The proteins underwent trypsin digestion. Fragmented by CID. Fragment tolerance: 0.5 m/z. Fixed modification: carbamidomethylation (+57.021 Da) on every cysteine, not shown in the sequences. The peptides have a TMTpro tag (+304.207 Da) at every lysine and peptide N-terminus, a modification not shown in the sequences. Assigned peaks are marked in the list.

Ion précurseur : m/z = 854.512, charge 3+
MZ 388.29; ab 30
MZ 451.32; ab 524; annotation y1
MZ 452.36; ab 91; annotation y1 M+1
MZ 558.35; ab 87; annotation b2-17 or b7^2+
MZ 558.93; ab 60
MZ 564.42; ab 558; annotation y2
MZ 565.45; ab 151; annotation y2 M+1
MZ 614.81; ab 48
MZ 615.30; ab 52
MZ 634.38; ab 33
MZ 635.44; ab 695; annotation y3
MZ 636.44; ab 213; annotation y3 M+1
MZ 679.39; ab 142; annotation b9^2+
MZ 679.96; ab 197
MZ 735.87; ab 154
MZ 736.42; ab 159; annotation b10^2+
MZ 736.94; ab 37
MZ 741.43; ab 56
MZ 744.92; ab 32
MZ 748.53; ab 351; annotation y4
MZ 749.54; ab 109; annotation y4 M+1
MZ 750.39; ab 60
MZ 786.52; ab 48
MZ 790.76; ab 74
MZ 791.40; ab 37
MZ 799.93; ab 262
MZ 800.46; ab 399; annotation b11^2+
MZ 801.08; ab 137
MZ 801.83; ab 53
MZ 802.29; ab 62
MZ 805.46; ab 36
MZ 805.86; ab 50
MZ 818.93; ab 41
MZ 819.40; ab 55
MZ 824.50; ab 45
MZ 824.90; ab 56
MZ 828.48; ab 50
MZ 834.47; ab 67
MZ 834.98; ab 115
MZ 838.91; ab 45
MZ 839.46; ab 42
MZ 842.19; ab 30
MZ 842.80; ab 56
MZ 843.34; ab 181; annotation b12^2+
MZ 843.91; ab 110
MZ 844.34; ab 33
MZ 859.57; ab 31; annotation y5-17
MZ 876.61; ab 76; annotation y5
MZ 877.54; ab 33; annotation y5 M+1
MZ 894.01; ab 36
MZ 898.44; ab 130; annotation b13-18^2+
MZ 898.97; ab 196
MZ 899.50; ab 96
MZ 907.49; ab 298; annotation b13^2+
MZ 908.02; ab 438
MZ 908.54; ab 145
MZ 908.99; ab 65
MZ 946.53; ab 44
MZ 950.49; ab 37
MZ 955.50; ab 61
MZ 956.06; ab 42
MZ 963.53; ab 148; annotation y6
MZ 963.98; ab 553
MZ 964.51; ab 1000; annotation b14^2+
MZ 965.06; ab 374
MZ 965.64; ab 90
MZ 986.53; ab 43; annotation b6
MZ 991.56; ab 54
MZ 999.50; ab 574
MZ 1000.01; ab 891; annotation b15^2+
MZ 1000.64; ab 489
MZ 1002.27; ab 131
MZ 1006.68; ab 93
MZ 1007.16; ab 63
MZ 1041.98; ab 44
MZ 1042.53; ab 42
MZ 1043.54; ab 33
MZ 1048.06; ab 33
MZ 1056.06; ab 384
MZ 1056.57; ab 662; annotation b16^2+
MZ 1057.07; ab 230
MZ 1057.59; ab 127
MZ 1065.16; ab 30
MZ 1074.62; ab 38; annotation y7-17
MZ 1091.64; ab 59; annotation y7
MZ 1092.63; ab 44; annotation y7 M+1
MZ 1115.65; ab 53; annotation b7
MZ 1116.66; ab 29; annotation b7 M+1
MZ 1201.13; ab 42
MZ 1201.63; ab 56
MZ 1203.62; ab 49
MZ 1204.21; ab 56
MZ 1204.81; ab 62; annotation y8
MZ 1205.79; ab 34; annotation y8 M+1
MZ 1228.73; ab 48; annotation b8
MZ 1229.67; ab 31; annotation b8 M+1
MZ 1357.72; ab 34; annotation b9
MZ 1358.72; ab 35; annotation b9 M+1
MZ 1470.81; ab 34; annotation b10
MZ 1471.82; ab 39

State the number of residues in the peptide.
Number of residues: 17.

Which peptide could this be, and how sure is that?
RNVQALEIELQSQLALK (confident)

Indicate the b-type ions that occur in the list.
b6, b7, b8, b9, b10, b11, b12, b13, b14, b15 and b16.